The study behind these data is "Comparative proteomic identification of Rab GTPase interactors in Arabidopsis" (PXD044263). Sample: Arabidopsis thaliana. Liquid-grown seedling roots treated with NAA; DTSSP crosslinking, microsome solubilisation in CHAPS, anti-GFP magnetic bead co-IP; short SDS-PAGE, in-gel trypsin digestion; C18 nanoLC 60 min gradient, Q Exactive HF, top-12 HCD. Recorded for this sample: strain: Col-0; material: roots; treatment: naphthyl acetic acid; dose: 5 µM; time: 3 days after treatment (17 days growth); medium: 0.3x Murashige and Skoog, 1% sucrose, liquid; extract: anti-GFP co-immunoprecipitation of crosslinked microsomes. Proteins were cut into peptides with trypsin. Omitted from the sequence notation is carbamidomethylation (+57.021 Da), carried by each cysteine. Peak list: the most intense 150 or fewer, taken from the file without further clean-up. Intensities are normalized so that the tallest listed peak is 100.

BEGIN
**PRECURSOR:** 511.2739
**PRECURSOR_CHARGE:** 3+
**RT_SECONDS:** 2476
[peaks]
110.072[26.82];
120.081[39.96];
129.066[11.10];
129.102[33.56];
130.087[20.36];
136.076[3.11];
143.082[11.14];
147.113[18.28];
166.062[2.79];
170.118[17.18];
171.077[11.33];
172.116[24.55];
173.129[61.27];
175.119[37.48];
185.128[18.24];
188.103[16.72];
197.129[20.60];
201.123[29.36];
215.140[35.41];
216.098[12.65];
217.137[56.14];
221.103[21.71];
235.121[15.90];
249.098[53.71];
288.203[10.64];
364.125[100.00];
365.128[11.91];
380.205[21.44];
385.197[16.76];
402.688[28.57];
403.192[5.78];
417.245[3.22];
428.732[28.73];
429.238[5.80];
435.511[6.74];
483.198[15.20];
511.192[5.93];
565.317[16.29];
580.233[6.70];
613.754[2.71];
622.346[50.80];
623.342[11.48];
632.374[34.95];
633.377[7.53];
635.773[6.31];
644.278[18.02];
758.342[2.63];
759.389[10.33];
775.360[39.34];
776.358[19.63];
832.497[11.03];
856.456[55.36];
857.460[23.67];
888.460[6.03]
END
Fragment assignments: 856.456 y8, 622.346 y6, 120.081 F immonium, 175.119 y1, 428.732 y8^2, 110.072 H immonium, 857.460 y8 M+1, 380.205 y7^2, 188.103 a2, 565.317 y5, 216.098 b2
Candidate: NTTVFLPHGPGHVR
ID confidence: high
Error: -3.7 ppm
Backbone bonds with an ion: 6 of 13
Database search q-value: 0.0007
From protein: Hypersensitive-induced response protein 4 (HIR4, Q9FHM7)
Location: 257-270
Protein's organism: Arabidopsis thaliana
Neutral mass: 1530.800 Da